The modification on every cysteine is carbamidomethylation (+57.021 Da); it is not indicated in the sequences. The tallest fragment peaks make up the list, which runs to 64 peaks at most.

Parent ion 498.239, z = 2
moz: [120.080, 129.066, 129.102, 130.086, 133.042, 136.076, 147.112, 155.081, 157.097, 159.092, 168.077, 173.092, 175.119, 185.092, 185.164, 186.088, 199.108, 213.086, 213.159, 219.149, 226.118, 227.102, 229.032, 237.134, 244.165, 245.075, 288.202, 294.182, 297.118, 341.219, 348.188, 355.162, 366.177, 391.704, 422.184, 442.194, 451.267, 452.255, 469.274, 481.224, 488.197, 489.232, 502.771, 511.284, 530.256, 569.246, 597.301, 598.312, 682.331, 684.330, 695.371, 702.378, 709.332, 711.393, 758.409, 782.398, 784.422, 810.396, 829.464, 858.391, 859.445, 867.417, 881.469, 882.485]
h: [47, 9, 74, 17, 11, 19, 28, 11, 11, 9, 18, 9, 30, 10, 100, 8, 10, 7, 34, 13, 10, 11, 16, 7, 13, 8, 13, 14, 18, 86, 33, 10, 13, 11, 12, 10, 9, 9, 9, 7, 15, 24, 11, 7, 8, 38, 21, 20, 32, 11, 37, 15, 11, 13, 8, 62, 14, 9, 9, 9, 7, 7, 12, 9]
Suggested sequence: QGQIFCSR - confident, 99%
Elemental formula: C41H66N14O13S
Monoisotopic mass: 994.4654 Da
Cleavages seen: 6 of 7
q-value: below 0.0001
Source protein: Prickle-like protein 2 (PRICKLE2, Q7Z3G6)
Residues: 301-308
Neutral mass: 994.463 Da
Stretches of unproven order: C6-S7
Marked peaks: imm. F 120.08 | imm. C(cam) 133.04 | b2-H2O 168.08 | y1 175.12 | b2 186.09 | b3-NH3 297.12 | y3 422.18 | precursor-H2O^2 489.23 | y4 569.25 | y5 682.33 | y6 810.40 | y7 867.42
Probable second peptide in the scan: LVSPEQPPK (2+, m/z 497.78): y1 147.11 | b2 213.16 | y2 244.17 | y3 341.22 | y4 469.27 | y6 695.37 | y8 881.47

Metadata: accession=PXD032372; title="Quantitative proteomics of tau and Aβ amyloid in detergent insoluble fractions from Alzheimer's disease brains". Taxon: Homo sapiens. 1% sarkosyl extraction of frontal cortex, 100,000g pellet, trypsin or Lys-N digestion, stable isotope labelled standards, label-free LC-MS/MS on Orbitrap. Recorded for this sample: material: frontal cortex; clinical group: Alzheimer's disease. The protein sample was treated with trypsin for digestion. Fragmentation was carried out by HCD, with Orbitrap Eclipse as the instrument.